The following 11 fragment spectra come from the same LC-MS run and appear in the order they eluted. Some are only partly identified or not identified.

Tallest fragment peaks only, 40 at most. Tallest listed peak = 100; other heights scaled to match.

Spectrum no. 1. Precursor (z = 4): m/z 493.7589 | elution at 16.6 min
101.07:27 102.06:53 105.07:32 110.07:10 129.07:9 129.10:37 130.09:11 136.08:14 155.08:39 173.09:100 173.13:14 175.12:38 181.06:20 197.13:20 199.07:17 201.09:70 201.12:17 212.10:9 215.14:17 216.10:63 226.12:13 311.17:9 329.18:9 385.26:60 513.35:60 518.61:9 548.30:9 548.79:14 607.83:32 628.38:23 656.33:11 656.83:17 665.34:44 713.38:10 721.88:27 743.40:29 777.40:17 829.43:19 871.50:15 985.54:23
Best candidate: AEISQIDTQNKDDKPLR via the M+1 peak [near certain, 99%]
Neutral mass: 1971.006 Da (M+1 peak)
Order not shown by the fragments: A1-E2, S4-Q5, T8-Q9, P15-L16
Annotation: 173.09 a2, 201.09 b2, 216.10 int. SQ, 385.26 y3, 513.35 y4, 102.06 immonium E, 665.34 y11++, 175.12 y1, 607.83 y10++, 743.40 y6, 101.07 immonium Q, 721.88 y12++, 628.38 y5, 985.54 y8, 829.43 y14++, 201.12 int. IS, 656.83 y11-NH3++, 777.40 y13-NH3++, 871.50 y7, 548.79 y9-NH3++, 173.13 int. IS-CO, 656.33 y11-H2O++, 713.38 y12-NH3++, 329.18 y8+++, 548.30 y9-H2O++

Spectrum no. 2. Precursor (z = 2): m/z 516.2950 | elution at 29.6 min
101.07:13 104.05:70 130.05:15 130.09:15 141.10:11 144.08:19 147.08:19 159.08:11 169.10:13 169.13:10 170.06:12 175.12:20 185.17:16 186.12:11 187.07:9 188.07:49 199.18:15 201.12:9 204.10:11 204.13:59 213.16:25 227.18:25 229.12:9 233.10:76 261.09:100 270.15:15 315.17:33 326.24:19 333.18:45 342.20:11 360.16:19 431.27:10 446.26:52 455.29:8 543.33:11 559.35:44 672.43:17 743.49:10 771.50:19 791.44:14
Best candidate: MEVILLEK(+57.02) [likely, 65%] or MEVILLE(+57.02)K [long shot, 5%]
Neutral mass: 1030.575 Da
Annotation (first sequence): 261.09 b2, 233.10 a2, 104.05 immonium M, 204.13 y1, 446.26 y3, 333.18 y2, 559.35 y4, 315.17 y2-H2O, 213.16 int. VI, 227.18 int. IL, 360.16 b3, 771.50 y6, 326.24 int. VIL, 672.43 y5, 185.17 int. VI-CO, 199.18 int. IL-CO, 342.20 int. EVI, 186.12 y1-H2O, 229.12 int. EV, 201.12 int. EV-CO, 455.29 int. EVIL

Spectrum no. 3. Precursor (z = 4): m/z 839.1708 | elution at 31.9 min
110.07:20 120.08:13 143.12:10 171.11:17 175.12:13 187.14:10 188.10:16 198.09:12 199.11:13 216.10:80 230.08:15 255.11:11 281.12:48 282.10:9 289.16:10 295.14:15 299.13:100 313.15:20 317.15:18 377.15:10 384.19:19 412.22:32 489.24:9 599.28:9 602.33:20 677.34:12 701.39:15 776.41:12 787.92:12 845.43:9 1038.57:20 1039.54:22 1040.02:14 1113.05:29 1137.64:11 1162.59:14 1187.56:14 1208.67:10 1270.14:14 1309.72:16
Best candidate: NTTIPTNASQVFSTAEDHQTAVTVHVLQGER via the M+2 peak [near certain, 98%]
Neutral mass: 3352.654 Da (M+2 peak)
Order not shown by the fragments: N1-T2, I4-A8, S9-Q10, F12-E16, H18-Q19, T23-H25, Q28-E30
Annotation: 299.13 b3-H2O, 216.10 b2, 412.22 b4-H2O, 1113.05 y20++, 1038.57 y9, 313.15 int. PTN, 602.33 y5, 110.07 immonium H, 384.19 int. PTNA, 317.15 b3, 171.11 int. AV, 1309.72 y12, 188.10 a2, 295.14 int. PTN-H2O, 701.39 y6, 1162.59 y21++, 1270.14 y23++, 120.08 immonium F, 175.12 y1, 199.11 int. PT, 198.09 b2-H2O, 787.92 y14++, 1137.64 y10, 1208.67 y11, 143.12 int. AV-CO, 489.24 y4, 599.28 int. PTNASQ, 845.43 y15++

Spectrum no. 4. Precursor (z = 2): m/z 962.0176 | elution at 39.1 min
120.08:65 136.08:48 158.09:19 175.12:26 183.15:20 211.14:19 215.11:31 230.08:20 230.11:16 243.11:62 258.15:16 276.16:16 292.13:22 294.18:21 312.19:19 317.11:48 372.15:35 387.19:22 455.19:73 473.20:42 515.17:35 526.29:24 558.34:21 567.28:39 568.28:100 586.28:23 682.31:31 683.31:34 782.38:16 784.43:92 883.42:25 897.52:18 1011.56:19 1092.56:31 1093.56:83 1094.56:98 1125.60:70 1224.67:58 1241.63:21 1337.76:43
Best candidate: (+57.02)-NAETLLVNNLPEGNIVR [likely, 75%]
Neutral mass: 1922.021 Da
Annotation: 568.28 b5-H2O, 784.43 y7, 455.19 b4-H2O, 1125.60 y10, 243.11 b2, 1224.67 y11, 1337.76 y12, 473.20 b4, 372.15 b3, 215.11 a2, 175.12 y1, 586.28 b5, 558.34 y5, 183.15 int. LP-CO, 1011.56 y9, 158.09 y1-NH3, 211.14 int. LP, 897.52 y8

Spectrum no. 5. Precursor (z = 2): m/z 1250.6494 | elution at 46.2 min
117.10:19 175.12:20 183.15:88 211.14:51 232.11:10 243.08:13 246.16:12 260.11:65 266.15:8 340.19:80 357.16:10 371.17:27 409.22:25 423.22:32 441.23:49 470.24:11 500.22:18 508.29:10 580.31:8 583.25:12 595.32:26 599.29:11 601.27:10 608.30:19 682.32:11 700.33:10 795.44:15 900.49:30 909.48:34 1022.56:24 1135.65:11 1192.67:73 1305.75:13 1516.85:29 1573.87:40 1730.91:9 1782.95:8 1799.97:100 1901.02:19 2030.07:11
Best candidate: VC(+57.02)PIETPEGPNIGLINSLSVYAR via the M+1 peak [near certain, 99%]
Neutral mass: 2499.284 Da (M+1 peak)
Order not shown by the fragments: V1-C2, P7-E8, P10-N11, S17-L18
Annotation: 1799.97 y17, 183.15 int. PI-CO, 340.19 int. PIE, 1192.67 y11, 260.11 b2, 211.14 int. PI, 441.23 int. PIET, 1573.87 y15, 909.48 y8, 900.49 y17++, 1516.85 y14, 371.17 int. C(+57.02)PI, 595.32 y5, 409.22 y3, 1022.56 y9, 175.12 y1, 1901.02 y18, 608.30 int. PEGPNI, 500.22 int. C(+57.02)PIE, 795.44 y7, 1305.75 y12, 246.16 y2, 599.29 b5, 1135.65 y10, 682.32 b6-H2O, 2030.07 y19, 470.24 b4, 357.16 b3, 700.33 b6, 508.29 y4, 232.11 a2, 1782.95 y17-NH3

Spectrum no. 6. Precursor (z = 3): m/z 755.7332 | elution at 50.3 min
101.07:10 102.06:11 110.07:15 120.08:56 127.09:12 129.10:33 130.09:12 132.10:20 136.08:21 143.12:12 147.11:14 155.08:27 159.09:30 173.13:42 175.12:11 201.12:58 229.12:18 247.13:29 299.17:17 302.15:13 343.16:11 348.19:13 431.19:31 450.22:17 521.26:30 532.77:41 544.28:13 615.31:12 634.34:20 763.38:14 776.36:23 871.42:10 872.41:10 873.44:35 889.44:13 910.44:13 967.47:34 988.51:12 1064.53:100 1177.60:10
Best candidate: SLFAQNDIVVLPGFEIASSEK via the M+1 peak [near certain, 99%]
Neutral mass: 2264.178 Da (M+1 peak)
Order not shown by the fragments: S1-L2, A4-D7, S18-E20
Annotation: 1064.53 y10, 201.12 b2, 120.08 immonium F, 173.13 a2, 532.77 y10++, 967.47 y9, 129.10 y1-H2O, 431.19 int. PGFE, 521.26 y5, 155.08 int. PG, 776.36 b7, 634.34 y6, 229.12 int. DI, 450.22 y4, 763.38 y7, 147.11 y1, 910.44 y8, 302.15 int. PGF, 544.28 int. PGFEI, 348.19 b3, 889.44 b8, 127.09 int. PG-CO, 130.09 y1-NH3, 615.31 int. PGFEIA, 988.51 b9, 343.16 int. NDI, 102.06 immonium E, 1177.60 y11, 871.42 b8-H2O, 101.07 immonium Q, 872.41 b8-NH3

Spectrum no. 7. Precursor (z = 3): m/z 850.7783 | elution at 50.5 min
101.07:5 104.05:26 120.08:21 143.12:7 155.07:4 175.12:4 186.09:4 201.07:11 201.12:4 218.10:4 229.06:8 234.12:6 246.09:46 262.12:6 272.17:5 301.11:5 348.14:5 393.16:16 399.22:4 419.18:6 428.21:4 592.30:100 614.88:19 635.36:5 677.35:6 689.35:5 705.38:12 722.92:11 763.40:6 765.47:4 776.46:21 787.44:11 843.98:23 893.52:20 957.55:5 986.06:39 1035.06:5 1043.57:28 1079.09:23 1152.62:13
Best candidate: MNFADGQVLETDIVLFSAGIRPR via the M+1 peak [near certain, 99%]
Neutral mass: 2549.313 Da (M+1 peak)
Order not shown by the fragments: M1-N2, T11-D12, I13-R21
Annotation: 246.09 b2, 986.06 y18++, 1043.57 y19++, 104.05 immonium M, 843.98 y15++, 1079.09 y20++, 120.08 immonium F, 893.52 y16++, 614.88 y11++, 393.16 b3, 1152.62 y21++, 722.92 y13++, 787.44 y14++, 229.06 b2-NH3, 234.12 int. NF-CO, 262.12 int. NF, 272.17 y2, 957.55 y17++, 301.11 int. DGQ, 101.07 immonium Q, 1035.06 y19-NH3++, 186.09 int. GQ, 175.12 y1, 218.10 a2

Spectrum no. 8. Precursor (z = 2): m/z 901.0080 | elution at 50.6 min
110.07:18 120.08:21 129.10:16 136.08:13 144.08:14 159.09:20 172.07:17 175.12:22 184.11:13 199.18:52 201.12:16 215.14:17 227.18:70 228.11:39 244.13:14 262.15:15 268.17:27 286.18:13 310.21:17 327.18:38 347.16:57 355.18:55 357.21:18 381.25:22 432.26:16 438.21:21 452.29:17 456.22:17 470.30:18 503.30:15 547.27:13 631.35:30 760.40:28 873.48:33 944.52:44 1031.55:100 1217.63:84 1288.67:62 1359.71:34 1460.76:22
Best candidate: LLLTAAWSALEQAGISR via the M+1 peak [near certain, 99%]
Neutral mass: 1800.001 Da (M+1 peak)
Order not shown by the fragments: G14-I15
Annotation: 1031.55 y10, 1217.63 y11, 227.18 b2, 1288.67 y12, 199.18 a2, 944.52 y9, 1359.71 y13, 873.48 y8, 631.35 y6, 760.40 y7, 268.17 int. LTA-H2O, 1460.76 y14, 175.12 y1, 159.09 immonium W, 357.21 int. LTAA, 215.14 int. LT, 201.12 int. IS, 432.26 y4, 262.15 y2, 503.30 y5, 244.13 int. TAA, 286.18 int. LTA

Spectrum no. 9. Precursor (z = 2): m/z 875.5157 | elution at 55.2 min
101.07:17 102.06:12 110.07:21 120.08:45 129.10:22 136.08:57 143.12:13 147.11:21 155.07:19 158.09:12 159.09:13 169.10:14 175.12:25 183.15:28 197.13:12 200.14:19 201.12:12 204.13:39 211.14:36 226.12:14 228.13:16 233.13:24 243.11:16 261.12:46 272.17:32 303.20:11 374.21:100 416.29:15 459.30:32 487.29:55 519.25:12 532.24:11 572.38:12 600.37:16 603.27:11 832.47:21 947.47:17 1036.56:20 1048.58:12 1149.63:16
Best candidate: LPYLLISVEAYALVGK via the M+1 peak [near certain, 99%]
Neutral mass: 1749.017 Da (M+1 peak)
Order not shown by the fragments: L1-P2, S7-A12
Annotation: 374.21 b3, 136.08 immonium Y, 487.29 b4, 261.12 int. PY, 204.13 y2, 211.14 b2, 459.30 a4, 183.15 a2, 233.13 int. PY-CO, 129.10 y1-H2O, 147.11 y1, 1036.56 y10, 600.37 b5, 416.29 y4, 201.12 int. IS, 572.38 a5, 102.06 immonium E, 303.20 y3

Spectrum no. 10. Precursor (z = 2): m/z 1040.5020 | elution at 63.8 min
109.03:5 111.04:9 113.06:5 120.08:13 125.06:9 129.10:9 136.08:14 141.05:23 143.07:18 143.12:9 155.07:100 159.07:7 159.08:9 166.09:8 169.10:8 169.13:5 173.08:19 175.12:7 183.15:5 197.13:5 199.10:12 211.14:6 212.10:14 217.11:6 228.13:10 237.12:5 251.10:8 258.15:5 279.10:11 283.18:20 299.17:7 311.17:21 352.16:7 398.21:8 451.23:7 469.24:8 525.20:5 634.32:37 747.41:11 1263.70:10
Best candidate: DYYTFGAEVSTVLPGGVSAF [likely, 80%]
Neutral mass: 2078.989 Da
Annotation: 634.32 y7, 311.17 int. PGGV, 136.08 immonium Y, 212.10 int. PGG, 120.08 immonium F, 279.10 b2, 747.41 y8, 469.24 int. PGGVSA, 251.10 a2, 398.21 int. PGGVS, 166.09 y1, 237.12 y2, 525.20 b4-H2O, 258.15 int. VSA

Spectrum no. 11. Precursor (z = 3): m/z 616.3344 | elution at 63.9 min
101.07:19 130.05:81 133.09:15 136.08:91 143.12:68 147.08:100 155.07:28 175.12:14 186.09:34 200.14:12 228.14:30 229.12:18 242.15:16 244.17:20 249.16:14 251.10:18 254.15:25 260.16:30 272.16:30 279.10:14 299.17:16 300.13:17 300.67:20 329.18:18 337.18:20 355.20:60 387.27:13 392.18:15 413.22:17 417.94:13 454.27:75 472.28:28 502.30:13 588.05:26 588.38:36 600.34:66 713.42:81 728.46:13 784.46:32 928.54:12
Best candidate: (+57.02)-ITTVQLAIDYINANLQ [toss-up, 40%]
Neutral mass: 1845.981 Da
Annotation: 147.08 y1, 136.08 immonium Y, 130.05 y1-NH3, 713.42 b6, 454.27 b4-H2O, 143.12 a1, 600.34 b5, 355.20 b3-H2O, 186.09 int. NA, 784.46 b7, 260.16 y2, 228.14 int. VQ, 272.16 b2, 472.28 b4, 254.15 b2-H2O, 244.17 a2, 101.07 immonium Q, 229.12 int. ID, 251.10 int. DY-CO, 329.18 int. TVQ, 300.13 int. NAN, 413.22 int. INAN, 299.17 int. INA, 242.15 y2-H2O, 392.18 int. IDY, 279.10 int. DY, 200.14 int. VQ-CO

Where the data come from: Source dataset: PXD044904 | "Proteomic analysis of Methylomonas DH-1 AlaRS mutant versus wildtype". The sample comes from Methylomonas sp. Recorded for this sample: strain: DH-1; material: cells; medium: nitrate mineral salts medium with 20% methane. The protease here was trypsin. Fragmentation by HCD; spectra measured on Q Exactive Plus.